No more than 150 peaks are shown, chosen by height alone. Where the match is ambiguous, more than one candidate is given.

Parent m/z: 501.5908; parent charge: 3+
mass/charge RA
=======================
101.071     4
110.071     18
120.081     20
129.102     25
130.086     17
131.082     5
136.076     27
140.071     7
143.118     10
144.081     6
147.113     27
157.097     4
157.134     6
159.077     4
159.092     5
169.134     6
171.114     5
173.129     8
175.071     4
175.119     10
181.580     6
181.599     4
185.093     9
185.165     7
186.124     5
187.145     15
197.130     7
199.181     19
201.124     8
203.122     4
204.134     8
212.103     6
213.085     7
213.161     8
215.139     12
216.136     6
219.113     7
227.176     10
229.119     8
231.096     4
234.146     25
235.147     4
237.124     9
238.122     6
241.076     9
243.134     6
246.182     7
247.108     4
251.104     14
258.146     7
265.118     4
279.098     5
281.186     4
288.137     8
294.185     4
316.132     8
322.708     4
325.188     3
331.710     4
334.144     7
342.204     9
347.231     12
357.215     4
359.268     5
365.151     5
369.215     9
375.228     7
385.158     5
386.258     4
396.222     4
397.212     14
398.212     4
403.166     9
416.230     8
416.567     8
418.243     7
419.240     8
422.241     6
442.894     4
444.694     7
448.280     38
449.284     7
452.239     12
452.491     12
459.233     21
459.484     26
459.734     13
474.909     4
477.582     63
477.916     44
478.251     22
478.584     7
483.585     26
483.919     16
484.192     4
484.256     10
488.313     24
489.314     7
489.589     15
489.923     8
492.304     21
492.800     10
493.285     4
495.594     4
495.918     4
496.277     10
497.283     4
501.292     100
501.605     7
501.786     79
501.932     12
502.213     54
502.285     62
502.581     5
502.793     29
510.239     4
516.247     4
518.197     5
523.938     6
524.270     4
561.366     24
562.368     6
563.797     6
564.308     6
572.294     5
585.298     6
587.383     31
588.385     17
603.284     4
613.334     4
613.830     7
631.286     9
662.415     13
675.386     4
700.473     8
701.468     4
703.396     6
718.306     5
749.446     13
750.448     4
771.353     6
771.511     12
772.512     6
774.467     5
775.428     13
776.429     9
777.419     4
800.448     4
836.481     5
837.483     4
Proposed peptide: DSTYSLSSTLTLSK (99%)
Modified residues: none
Calculated monoisotopic mass: 1501.7512 Da
Precursor mass error: -0.4 ppm
Share of listed intensity explained: 17%
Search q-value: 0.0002
Peak labels:
m/z 129.102: y1-H2O
m/z 130.086: y1-NH3
m/z 136.076: imm Y
m/z 147.113: y1
m/z 175.071: a2
m/z 216.136: y2-H2O
m/z 234.146: y2
m/z 235.147: y2 13C
m/z 281.186: y5^2
m/z 322.708: y6-H2O^2
m/z 331.710: y6^2
m/z 347.231: y3
m/z 375.228: y7^2
m/z 448.280: y4
m/z 449.284: y4 13C
m/z 495.594: parent-H2O^3
m/z 495.918: parent-NH3^3
m/z 561.366: y5
m/z 562.368: y5 13C
m/z 662.415: y6
m/z 749.446: y7
m/z 750.448: y7 13C
m/z 836.481: y8
m/z 837.483: y8 13C

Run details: This sample is of Homo sapiens origin. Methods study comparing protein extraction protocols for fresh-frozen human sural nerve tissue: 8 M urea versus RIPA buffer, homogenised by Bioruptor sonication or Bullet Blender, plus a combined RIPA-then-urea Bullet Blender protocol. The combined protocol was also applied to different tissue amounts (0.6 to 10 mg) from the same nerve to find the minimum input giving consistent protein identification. Sample details: material: sural nerve tissue, fresh frozen; extract: RIPA buffer, Bullet Blender. Proteins were proteolysed with trypsin. Data were collected with HCD fragmentation on Orbitrap Eclipse.